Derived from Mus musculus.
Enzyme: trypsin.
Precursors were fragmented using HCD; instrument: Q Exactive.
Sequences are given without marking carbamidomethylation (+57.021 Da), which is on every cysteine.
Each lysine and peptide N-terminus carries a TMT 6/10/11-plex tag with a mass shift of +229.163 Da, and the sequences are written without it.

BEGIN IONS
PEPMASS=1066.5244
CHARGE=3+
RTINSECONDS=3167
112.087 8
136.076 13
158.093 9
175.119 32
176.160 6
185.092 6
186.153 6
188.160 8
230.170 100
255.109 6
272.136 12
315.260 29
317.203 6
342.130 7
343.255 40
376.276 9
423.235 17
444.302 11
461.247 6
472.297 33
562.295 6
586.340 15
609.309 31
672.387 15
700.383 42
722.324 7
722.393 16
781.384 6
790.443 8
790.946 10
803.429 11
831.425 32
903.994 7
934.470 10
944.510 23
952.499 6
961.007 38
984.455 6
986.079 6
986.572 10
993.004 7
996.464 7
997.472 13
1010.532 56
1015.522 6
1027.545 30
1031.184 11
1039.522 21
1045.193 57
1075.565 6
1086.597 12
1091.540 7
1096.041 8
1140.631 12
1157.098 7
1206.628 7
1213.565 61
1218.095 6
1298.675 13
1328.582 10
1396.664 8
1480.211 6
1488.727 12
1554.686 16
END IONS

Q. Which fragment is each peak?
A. 175.119 = y1 | 461.247 = y4 | 562.295 = y5 | 722.324 = y6 | 984.455 = y8 | 1213.565 = y11 | 1328.582 = y12 | 1554.686 = y14 | 997.472 = y18^2+ | 343.255 = b1 | 472.297 = b2 | 586.340 = b3 | 700.383 = b4 | 831.425 = b5 | 944.510 = b6 | 1091.540 = b7 | 993.004 = b15^2+ | 158.093 = y1-NH3 | 272.136 = y2-NH3 | 1027.545 = b7-CH4SO | 1140.631 = b8-CH4SO | 315.260 = a1 | 444.302 = a2 | 672.387 = a4 | 803.429 = a5 | 1045.193 = precursor-CH4SO^3+ | 185.092 = internal PS | 342.130 = internal PED | 112.087 = imm. R-NH3 | 136.076 = imm. Y | 230.170 = tag ion

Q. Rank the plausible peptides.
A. LENNMLM(ox)LPSVRPEDAGTYVCTATNR (confident, 99%)

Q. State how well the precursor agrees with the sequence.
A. Taking 1066.5245 as the calculated m/z, the error equals -0.1 ppm.

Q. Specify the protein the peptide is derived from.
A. Basement membrane-specific heparan sulfate proteoglycan core protein (Hspg2, Q05793), residues 2942 to 2967.

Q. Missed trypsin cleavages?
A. None present.

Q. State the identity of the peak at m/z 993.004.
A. m/z 993.004 corresponds to b15^2+, i.e. the first 15 residues (LENNMLMLPSVRPED), charge 2+.